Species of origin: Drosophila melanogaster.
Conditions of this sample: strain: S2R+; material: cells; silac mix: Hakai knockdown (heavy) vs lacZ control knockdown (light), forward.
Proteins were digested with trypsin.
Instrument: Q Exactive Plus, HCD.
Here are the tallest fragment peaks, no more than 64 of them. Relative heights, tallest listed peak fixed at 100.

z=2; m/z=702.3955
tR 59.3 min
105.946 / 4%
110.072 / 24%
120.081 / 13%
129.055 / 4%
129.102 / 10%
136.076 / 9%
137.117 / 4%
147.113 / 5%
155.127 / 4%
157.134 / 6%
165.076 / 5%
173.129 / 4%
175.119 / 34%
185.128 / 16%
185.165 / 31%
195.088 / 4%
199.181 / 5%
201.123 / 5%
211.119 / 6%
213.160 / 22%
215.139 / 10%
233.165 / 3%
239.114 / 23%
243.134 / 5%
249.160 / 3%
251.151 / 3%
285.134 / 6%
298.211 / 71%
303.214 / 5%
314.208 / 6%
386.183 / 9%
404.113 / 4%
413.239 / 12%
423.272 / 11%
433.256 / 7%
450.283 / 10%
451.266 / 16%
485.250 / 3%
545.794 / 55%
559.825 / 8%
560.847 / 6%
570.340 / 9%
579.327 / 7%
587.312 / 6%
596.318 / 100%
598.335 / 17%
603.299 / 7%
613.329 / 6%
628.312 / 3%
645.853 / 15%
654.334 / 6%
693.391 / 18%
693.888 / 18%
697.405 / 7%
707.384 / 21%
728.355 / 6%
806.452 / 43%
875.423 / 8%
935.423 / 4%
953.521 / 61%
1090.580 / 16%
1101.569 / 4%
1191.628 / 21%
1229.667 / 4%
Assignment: LVTHFVQEFKR
Posterior probability: 99%
Molecular formula: C66H102N18O16
Calculated monoisotopic mass: 1402.7721 Da
Share of listed intensity explained: 74%
Bond coverage: 10 of 10
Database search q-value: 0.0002
Protein: Heat shock 70 kDa protein cognate 4 (Hsc70-4, P11147)
Taxon: Drosophila melanogaster
Observed mass: 1402.776 Da
Residues whose order the peaks leave open: none
Matched peaks: 175.119 [y1 +R], 303.214 [y2 +K], 450.283 [y3 +F], 579.327 [y4 +E], 707.384 [y5 +Q], 806.452 [y6 +V], 953.521 [y7 +F], 1090.580 [y8 +H], 545.794 [y8++], 1191.628 [y9 +T], 596.318 [y9++], 645.853 [y10++ +V], 213.160 [b2 +LV], 314.208 [b3 +T], 451.266 [b4 +H], 598.335 [b5 +F], 697.405 [b6 +V], 413.239 [b7++ +Q], 1101.569 [b9 +EF], 1229.667 [b10 +K], 587.312 [y9-H2O++], 433.256 [b4-H2O], 185.165 [a2], 423.272 [a4], 570.340 [a5], 693.391 [parent-H2O++], 173.129 [internal-VT-CO], 201.123 [internal-VT], 211.119 [internal-TH-CO], 239.114 [internal-TH], 285.134 [internal-HF], 386.183 [internal-THF], 485.250 [internal-VTHF], 110.072 [immonium H], 120.081 [immonium F], 693.888 [parent-H2O++ 13C]